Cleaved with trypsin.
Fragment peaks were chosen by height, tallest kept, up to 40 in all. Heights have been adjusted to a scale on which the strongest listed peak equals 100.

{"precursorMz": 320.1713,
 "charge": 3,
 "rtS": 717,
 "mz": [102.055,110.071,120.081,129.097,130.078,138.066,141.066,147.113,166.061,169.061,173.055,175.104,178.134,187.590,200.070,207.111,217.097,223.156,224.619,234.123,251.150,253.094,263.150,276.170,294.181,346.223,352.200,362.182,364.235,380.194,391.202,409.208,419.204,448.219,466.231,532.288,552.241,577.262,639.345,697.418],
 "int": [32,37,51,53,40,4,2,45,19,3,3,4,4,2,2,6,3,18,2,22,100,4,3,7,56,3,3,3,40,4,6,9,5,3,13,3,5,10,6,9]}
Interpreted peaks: {"y_1 +K": 147.113, "y_2 +F": 294.181, "y_3 +D": 409.208, "y_4 +G": 466.231, "b_2 +LH": 251.150, "b_3 +L": 364.235, "y_2-H2O": 276.170, "y_3-H2O": 391.202, "y_4-H2O": 448.219, "y_5-H2O": 577.262, "b_3-H2O": 346.223, "b_5-H2O": 532.288, "a_2": 223.156, "int(GD)": 173.055, "int(HLE-H2O)": 362.182, "int(HLE)": 380.194, "E immonium": 102.055, "H immonium": 110.071, "F immonium": 120.081}
Call: LHLEGDFK
Estimated confidence: 99%
Chemical formula: C44H67N11O13
Monoisotopic mass: 957.4920 Da
Neutral mass: 957.492 Da